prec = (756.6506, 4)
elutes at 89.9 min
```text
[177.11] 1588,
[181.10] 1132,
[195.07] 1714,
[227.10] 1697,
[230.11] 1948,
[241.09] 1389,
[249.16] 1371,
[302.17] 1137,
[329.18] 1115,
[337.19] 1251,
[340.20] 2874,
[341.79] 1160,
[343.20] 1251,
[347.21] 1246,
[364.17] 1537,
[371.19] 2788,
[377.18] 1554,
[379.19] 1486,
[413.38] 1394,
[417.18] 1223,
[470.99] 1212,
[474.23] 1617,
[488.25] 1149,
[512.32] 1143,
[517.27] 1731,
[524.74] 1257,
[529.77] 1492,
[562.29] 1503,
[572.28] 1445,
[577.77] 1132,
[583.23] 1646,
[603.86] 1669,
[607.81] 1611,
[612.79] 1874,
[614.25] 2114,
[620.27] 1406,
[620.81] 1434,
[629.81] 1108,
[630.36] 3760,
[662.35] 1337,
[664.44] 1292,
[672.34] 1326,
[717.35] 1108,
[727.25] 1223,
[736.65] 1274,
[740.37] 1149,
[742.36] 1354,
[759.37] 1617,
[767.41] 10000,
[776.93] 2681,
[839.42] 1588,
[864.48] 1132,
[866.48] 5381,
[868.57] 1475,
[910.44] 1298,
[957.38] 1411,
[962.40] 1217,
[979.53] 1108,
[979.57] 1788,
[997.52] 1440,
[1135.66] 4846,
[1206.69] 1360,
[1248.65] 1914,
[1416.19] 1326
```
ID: QELQKPDGFQSLTPTFAGVLVHIDNLR
Match confidence: good
Calculated monoisotopic mass: 3022.5876 Da
Cleavages seen: 10 of 26
Organism: Rattus norvegicus
Stretches of unproven order: Q1-L3, Q4-D7, G8-S11, L12-F16, G18-V19, D24-R27
Fragment assignments: a2 at 230.11 | b2-NH3 at 241.09 | int(SLT) at 302.17 | a3 at 343.20 | b3 at 371.19 | int(TFAG) at 377.18 | int(PTFAG) at 474.23 | y4 at 517.27 | b10-NH3(2+) at 577.77 | y11(2+) at 603.86 | b11-H2O(2+) at 620.81 | b11(2+) at 629.81 | y5 at 630.36 | y6 at 767.41 | b7 at 839.42 | y7 at 866.48 | y8 at 979.57 | y10 at 1135.66 | y11 at 1206.69

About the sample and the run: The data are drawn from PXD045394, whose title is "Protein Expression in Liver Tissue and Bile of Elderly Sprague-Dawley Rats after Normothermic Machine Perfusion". Source organism: Rattus norvegicus. Sample conditions: strain: Sprague-Dawley; material: liver tissue. Proteins were proteolysed with trypsin. Mass spectrometer used: impact II.